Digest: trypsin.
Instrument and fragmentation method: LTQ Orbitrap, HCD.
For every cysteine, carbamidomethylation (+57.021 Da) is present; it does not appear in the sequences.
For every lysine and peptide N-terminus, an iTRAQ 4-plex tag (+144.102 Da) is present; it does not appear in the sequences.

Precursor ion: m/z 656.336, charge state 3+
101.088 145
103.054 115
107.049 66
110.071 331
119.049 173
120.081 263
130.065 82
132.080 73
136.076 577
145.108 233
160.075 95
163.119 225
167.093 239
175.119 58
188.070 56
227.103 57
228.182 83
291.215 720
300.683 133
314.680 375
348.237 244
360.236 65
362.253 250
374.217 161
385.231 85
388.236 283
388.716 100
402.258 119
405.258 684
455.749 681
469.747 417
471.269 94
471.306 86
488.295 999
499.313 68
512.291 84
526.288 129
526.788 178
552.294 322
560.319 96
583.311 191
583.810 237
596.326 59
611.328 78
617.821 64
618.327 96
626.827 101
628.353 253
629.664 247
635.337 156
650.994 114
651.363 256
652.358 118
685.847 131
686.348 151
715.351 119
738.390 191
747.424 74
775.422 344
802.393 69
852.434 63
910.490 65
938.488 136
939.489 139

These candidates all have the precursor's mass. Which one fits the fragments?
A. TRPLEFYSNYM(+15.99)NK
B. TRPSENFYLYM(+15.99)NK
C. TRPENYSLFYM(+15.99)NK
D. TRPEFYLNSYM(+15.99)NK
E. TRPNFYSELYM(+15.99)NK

Candidate D: TRPEFYLNSYM(+15.99)NK.

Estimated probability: 99%
Fragment matches: 120.081 Imm-F, 136.076 Imm-Y, 145.108 tag ion, 227.103 PE internal, 291.215 y1, 314.680 b4++, 385.231 b2-NH3, 388.236 y2-NH3, 402.258 b2, 405.258 y2, 469.747 b6++, 488.295 y3-CH4SO, 499.313 b3, 526.288 b7++, 552.294 y3, 583.311 b8++, 583.810 b8++ 13C, 611.328 b4-NH3, 617.821 b9-H2O++, 618.327 b9-H2O++ 13C, 626.827 b9++, 628.353 b4, 715.351 y4, 738.390 y5-CH4SO, 747.424 a5, 775.422 b5, 802.393 y5, 852.434 y6-CH4SO, 910.490 a6, 938.488 b6, 939.489 b6 13C